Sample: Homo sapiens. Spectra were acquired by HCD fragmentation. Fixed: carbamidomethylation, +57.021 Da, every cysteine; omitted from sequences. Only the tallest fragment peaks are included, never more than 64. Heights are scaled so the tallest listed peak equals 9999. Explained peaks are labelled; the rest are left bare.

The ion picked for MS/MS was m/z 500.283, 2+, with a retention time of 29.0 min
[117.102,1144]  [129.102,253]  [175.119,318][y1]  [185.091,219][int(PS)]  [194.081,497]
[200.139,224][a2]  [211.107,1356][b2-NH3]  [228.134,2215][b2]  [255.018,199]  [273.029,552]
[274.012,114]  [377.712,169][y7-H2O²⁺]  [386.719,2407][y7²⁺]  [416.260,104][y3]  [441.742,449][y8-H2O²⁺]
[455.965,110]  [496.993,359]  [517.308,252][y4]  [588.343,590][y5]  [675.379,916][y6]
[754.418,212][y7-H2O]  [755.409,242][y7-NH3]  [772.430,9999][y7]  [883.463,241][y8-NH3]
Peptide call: VQPSATLQR
How sure: near certain, 99%
Elemental formula: C42H74N14O14
Monoisotopic mass: 998.5509 Da
Explained intensity: 86%
Bond coverage: 6 of 8